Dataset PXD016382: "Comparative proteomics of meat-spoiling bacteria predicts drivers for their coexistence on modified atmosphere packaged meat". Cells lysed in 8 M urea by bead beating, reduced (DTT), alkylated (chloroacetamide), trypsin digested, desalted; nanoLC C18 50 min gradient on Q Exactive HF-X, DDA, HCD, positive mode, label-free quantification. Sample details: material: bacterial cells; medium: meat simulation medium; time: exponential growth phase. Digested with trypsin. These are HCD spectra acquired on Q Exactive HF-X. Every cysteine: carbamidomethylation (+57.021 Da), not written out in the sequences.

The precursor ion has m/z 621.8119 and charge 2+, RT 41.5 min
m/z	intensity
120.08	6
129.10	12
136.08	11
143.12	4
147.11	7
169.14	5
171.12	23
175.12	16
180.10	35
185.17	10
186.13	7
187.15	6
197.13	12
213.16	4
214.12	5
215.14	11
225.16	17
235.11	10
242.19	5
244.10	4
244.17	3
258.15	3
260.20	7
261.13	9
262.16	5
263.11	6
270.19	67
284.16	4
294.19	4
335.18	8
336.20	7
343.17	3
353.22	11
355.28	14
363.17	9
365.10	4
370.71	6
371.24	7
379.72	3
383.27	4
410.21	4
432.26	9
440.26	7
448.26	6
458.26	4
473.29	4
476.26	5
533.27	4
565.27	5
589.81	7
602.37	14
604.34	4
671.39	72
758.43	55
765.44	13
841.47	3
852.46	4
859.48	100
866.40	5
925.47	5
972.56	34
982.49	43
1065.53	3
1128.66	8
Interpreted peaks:
y9	982.49
y1	175.12
y6	602.37
y7	765.44
b2-CH4SO	197.13
Y immonium	136.08
y4	432.26
b2	261.13
prec-CH4SO++	589.81
y8	925.47
y2	262.16
y10++	565.27
y10-CH4SO++	533.27
y10-CH4SO	1065.53
Possible identities:
1) IM(+15.99)GCYGLGISR - 99%
Precursor error: +15.7 ppm
Matched intensity: 19%
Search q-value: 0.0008
Source protein: Proline--tRNA ligase (proS, A0A2X0R1A9)
Protein positions: 437-447